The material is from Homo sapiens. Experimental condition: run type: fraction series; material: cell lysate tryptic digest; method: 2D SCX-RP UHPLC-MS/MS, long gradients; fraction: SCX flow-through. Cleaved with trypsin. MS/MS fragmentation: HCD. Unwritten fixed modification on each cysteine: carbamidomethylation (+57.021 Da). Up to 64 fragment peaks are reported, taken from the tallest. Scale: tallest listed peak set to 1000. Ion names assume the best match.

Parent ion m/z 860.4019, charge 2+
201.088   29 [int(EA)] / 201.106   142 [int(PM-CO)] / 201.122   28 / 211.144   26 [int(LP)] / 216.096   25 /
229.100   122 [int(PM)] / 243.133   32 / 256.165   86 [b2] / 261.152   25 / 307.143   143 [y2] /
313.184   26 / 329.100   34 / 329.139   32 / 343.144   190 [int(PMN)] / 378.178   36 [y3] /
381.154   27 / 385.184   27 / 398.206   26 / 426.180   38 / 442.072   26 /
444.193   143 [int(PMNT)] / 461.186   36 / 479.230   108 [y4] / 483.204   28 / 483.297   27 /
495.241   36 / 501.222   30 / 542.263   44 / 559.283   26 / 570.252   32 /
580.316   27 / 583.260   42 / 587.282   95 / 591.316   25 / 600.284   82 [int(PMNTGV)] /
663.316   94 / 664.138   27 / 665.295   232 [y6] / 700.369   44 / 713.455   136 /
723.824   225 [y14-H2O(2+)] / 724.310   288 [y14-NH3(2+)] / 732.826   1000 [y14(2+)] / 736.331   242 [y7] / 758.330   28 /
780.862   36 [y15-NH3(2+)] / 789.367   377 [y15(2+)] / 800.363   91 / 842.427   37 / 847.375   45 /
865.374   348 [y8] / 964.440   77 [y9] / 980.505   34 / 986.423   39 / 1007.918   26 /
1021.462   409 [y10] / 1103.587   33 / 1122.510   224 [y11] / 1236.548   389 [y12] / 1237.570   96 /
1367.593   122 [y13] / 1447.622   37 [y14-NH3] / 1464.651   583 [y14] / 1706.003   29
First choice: [Carbamyl]-VLPMNTGVEAGETACK - 99%
Mods: carbamylation on the N-terminus
Elemental formula: C70H118N20O26S2
Monoisotopic mass: 1718.7968 Da
Precursor error: -4.4 ppm
Protein: Ornithine aminotransferase, mitochondrial (OAT, P04181)
Location: 136-151
Species: Homo sapiens
Neutral mass: 1718.789 Da